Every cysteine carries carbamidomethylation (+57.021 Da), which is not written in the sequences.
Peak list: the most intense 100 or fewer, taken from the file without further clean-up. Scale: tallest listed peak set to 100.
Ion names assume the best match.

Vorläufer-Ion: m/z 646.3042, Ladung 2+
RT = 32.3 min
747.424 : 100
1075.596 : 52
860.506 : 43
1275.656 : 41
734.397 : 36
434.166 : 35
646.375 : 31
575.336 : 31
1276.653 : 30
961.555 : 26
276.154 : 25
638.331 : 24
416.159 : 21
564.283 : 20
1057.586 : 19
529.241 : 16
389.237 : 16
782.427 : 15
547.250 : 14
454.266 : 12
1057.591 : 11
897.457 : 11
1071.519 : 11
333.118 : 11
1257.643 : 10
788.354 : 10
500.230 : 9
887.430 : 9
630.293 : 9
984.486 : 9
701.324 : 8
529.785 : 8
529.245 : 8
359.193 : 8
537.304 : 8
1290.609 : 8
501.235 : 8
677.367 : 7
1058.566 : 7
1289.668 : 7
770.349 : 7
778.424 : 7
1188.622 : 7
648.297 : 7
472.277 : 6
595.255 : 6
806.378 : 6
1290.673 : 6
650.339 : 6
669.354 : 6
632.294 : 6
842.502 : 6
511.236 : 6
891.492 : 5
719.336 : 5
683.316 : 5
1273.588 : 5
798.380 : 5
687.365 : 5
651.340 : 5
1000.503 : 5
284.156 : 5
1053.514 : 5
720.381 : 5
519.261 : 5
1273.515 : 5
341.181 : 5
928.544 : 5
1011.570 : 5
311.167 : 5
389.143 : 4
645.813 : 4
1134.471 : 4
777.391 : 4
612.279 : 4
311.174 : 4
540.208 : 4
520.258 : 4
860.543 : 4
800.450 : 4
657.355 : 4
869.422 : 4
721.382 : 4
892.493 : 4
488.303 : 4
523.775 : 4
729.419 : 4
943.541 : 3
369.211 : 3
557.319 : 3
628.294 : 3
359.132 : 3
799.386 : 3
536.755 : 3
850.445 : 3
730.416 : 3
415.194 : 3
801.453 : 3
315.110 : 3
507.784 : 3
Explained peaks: 564.283 y5, 677.367 y6, 734.397 y7, 897.457 y8, 984.486 y9, 1071.519 y10, 547.250 y5-NH3, 359.193 y7-NH3^2, 1053.514 y10-H2O, 540.208 b5-H2O
Ranked matches:
- GYSSYGLGNAFR (confidence 85%)
Mods: none; Precursor mass error: -4.2 ppm; Bonds covered: 6 of 11; Species: Caulobacter vibrioides; Specificity: one end was not made by the enzyme

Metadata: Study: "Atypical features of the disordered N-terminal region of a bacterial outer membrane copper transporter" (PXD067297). Sampled organism(s): Caulobacter vibrioides NA1000. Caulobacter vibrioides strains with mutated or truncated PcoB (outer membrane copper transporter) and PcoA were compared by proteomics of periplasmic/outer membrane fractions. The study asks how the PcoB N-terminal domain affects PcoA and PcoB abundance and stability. Recorded for this sample: strain: NA1000; medium: PYE. Digestion was done with trypsin. What were the spectra measured on? timsTOF Pro.